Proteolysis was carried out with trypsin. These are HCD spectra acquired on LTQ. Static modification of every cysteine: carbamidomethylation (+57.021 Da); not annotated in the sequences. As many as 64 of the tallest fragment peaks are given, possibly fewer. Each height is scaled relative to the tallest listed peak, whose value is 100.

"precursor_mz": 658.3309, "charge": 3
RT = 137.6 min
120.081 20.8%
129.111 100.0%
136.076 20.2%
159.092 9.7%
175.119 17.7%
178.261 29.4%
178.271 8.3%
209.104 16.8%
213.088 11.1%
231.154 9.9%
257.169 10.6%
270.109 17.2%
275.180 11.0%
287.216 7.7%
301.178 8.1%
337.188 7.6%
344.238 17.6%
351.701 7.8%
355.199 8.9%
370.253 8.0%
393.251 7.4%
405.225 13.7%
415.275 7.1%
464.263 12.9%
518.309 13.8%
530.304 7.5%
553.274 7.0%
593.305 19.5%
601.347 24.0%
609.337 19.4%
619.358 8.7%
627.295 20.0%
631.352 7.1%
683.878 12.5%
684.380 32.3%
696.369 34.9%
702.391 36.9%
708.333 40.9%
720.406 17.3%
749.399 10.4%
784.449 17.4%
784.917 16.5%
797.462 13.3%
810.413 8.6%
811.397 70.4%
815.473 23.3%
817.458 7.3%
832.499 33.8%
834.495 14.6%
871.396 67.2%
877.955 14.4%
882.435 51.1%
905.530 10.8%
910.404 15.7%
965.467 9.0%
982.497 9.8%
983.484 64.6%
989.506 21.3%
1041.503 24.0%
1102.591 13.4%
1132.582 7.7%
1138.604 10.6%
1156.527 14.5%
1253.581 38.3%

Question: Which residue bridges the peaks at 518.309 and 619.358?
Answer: Taking the difference yields 101.049, in agreement with threonine (T), residue mass 101.048.

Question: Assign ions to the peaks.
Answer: y1 at 175.119, y4 at 464.263, y5 at 593.305, y6 at 708.333, y7 at 871.396, y9 at 1041.503, y10 at 1156.527, y11 at 1253.581, y11^2+ at 627.295, b2 at 209.104, b4 at 405.225, b5 at 518.309, b6 at 619.358, b7 at 720.406, b8 at 817.458, b10 at 989.506, b11 at 1102.591, b6-18 at 601.347, b6-18^2+ at 301.178, b7-18 at 702.391, b7-18^2+ at 351.701, internal PDG at 270.109, Imm-F at 120.081, Imm-Y at 136.076

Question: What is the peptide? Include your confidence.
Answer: HAPVLTTPDGLYDEFAAR
ID confidence: 0.99
Other contenders: none found

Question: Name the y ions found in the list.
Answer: y1, y4, y5, y6, y7, y9, y10 and y11.

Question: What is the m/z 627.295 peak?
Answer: The ion at m/z 627.295 is y11^2+, corresponding to the last 11 residues (PDGLYDEFAAR), charge 2+.

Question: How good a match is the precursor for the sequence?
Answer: A theoretical m/z of 658.3303 puts the error at +0.9 ppm.

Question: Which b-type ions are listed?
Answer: b2, b4, b5, b6, b7, b8, b10 and b11.